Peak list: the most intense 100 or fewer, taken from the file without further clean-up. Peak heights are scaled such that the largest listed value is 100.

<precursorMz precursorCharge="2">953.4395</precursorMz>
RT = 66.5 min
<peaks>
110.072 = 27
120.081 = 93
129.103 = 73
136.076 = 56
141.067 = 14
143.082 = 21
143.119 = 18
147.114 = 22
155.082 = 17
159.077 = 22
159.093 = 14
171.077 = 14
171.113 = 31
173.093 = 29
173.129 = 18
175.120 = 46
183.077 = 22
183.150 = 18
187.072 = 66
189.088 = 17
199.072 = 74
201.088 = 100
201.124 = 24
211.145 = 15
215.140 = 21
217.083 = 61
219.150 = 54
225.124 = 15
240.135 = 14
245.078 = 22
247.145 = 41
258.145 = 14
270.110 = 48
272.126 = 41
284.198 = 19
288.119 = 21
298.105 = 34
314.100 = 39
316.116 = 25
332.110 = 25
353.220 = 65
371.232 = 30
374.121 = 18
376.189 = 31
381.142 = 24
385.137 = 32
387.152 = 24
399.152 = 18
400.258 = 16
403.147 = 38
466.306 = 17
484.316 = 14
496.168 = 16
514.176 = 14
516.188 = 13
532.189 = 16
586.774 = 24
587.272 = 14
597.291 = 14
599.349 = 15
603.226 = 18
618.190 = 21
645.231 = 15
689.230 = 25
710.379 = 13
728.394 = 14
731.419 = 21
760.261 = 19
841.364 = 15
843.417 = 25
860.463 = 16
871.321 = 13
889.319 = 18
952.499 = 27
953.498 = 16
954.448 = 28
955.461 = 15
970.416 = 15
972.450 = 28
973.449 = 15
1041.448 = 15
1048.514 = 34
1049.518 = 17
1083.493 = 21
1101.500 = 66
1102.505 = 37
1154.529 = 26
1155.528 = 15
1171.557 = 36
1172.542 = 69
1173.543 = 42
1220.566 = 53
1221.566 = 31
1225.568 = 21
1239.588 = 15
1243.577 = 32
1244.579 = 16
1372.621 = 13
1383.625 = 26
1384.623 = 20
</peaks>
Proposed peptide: FVEFYGDGMGELSLADR - toss-up; or FVEFYGDGMEGLSLADR - long shot
Interpreted peaks for the first candidate: 120.081: immonium F; 136.076: immonium Y; 175.120: y1; 219.150: a2; 247.145: b2; 376.189: b3; 1048.514: y10; 1049.518: y10 iso1; 1220.566: y12; 1221.566: y12 iso1; 1383.625: y13; 1384.623: y13 iso1

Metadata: The digesting enzyme was trypsin. Fragmentation was done with HCD.